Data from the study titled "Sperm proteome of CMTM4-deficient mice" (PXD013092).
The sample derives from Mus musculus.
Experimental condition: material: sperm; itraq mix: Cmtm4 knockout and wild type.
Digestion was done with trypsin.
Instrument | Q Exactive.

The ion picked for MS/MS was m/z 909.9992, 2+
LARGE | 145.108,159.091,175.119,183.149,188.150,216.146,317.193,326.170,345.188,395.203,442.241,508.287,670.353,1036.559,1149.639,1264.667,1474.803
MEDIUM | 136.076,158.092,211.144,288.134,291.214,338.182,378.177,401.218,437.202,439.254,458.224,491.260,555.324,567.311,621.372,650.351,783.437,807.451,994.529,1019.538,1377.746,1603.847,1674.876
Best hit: (itraq4)-AEPIDIQTWILGYR (confidence 99%)
Modifications: an iTRAQ 4-plex tag on the N-terminus
Formula: C82[13C]3H131N20[15N]O23
Calculated monoisotopic mass: 1817.9798 Da
Mass error: +2.2 ppm
Precursor neutral mass: 1817.984 Da
Order taken from the database: Q7-T8
Annotation:
ion	m/z
imm Y	136.076
intact tag	145.108
y1-NH3+	158.092
imm W	159.091
y1+	175.119
PI-CO internal	183.149
a1+	188.150
PI internal	211.144
b1+	216.146
TW internal	288.134
a2+	317.193
PID internal	326.170
y2+	338.182
b2+	345.188
y3-NH3+	378.177
y3+	395.203
TWI internal	401.218
PIDI internal	439.254
b3+	442.241
DIQT internal	458.224
y4-NH3+	491.260
y4+	508.287
b4+	555.324
PIDIQ internal	567.311
y5+	621.372
b5+	670.353
b6+	783.437
y6+	807.451
b8-H2O+	994.529
y8-NH3+	1019.538
y8+	1036.559
y9+	1149.639
y10+	1264.667
y11+	1377.746
y12+	1474.803
y13+	1603.847